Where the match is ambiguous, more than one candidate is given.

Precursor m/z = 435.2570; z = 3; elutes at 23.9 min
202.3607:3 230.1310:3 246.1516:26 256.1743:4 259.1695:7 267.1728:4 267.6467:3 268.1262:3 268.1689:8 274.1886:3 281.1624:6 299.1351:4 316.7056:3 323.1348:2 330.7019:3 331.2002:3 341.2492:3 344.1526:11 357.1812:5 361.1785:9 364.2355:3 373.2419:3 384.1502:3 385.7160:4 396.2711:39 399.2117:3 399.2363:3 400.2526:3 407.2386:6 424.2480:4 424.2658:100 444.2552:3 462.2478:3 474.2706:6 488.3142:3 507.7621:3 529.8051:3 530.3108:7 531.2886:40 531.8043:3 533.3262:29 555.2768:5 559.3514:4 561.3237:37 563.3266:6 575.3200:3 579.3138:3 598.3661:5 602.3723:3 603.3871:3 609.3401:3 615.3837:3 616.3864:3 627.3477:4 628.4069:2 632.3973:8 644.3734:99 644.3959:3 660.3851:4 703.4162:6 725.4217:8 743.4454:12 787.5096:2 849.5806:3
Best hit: RVPAHVLGLDAR 99%
Formula: C57H98N20O15
Theoretical neutral mass: 1302.7521 Da
Precursor error: -2.2 ppm
Intensity explained: 74%
Bonds covered: 8 of 11
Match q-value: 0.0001
Source protein: PDZ domain family protein (CCNA_00150, A0A0H3C2W3)
Protein's organism: Caulobacter vibrioides
Neutral mass: 1302.749 Da
Annotated peaks:
* 246.1516 = y2
* 361.1785 = y3
* 474.2706 = y4
* 531.2886 = y5
* 644.3734 = y6
* 743.4454 = y7
* 256.1743 = b2
* 424.2658 = b4
* 561.3237 = b5
* 281.1624 = b5 2+
* 660.3851 = b6
* 330.7019 = b6 2+
* 529.8051 = b10 2+
* 344.1526 = y3-NH3
* 627.3477 = y6-NH3
* 725.4217 = y7-H2O
* 407.2386 = b4-NH3
* 396.2711 = a4
* 533.3262 = a5
* 632.3973 = a6

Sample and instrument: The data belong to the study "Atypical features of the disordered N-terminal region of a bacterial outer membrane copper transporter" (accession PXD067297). Organism(s): Caulobacter vibrioides NA1000. Recorded for this sample: strain: NA1000; medium: PYE. Peptides were produced with trypsin as the protease. Analysis was carried out on timsTOF Pro.